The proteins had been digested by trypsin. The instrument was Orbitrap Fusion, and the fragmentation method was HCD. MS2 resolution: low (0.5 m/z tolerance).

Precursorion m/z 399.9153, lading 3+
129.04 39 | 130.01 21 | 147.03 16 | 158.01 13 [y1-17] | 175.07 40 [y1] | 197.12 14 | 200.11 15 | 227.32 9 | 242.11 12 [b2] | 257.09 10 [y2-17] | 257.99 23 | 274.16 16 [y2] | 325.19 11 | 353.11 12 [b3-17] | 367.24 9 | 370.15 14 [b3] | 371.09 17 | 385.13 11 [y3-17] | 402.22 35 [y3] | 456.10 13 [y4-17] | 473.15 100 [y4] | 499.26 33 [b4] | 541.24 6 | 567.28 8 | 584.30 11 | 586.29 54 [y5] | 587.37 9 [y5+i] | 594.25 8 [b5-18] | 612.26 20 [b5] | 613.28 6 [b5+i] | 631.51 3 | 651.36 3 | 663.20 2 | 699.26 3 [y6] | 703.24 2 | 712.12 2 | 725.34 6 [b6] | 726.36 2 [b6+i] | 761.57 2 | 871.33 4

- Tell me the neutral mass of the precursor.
  1196.724 Da = 3 × (m/z − 1.00728).

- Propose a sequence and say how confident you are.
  {"KIQEILAQVR": 0.99}

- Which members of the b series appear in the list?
  b2, b3, b4, b5 and b6.

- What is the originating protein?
  Insulin-like growth factor 2 mRNA-binding protein 3-A (igf2bp3-a, O73932), residues 565 to 574 (not unique: other genes encoding it, 3).

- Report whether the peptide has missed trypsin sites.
  1; cleavage was missed after K1.

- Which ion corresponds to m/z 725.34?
  Assignment for m/z 725.34: b6, i.e. the first 6 residues (KIQEIL), charge 1+.